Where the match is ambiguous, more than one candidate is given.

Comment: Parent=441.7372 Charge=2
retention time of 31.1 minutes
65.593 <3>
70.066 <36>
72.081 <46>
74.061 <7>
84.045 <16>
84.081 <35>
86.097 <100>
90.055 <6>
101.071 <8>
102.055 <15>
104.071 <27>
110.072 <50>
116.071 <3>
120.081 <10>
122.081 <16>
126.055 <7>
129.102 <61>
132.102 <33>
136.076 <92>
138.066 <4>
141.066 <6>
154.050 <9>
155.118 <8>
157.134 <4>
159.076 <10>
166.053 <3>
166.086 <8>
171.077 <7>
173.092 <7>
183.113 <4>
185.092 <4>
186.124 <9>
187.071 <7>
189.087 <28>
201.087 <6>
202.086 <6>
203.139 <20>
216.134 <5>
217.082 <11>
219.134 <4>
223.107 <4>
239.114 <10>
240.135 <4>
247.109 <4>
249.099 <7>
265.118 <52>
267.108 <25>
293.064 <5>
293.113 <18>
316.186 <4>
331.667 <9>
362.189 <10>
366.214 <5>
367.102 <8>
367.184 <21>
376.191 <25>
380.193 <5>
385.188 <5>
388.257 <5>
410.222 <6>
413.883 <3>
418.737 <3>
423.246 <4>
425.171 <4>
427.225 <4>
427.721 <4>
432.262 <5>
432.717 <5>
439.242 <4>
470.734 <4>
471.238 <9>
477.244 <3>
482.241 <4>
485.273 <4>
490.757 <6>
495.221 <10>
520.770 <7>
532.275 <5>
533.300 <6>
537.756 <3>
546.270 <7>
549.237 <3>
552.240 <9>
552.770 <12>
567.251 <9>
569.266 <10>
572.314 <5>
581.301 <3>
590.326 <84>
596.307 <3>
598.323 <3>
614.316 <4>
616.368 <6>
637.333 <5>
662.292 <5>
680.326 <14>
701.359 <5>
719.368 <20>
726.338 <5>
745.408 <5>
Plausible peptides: {"HEIDGKAL": "99%"}
Mods: none
Elemental formula: C38H63N11O13
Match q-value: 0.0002
Annotated peaks:
132.102  y1 +L
203.139  y2 +A
388.257  y4 +GK
616.368  y6 +ID
745.408  y7 +E
267.108  b2 +HE
380.193  b3 +I
495.221  b4 +D
552.240  b5 +G
376.191  b7++ +KA
485.273  y5-H2O
249.099  b2-H2O
331.667  b6-H2O++
367.184  b7-H2O++
239.114  a2
84.045  immonium E-H2O
84.081  immonium K-NH3
86.097  immonium L/I
102.055  immonium E
110.072  immonium H

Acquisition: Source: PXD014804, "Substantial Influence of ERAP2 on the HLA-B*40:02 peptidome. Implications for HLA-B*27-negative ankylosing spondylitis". The sample is from Homo sapiens. No protease was added before measurement. Recorded with HCD fragmentation (instrument: Q Exactive).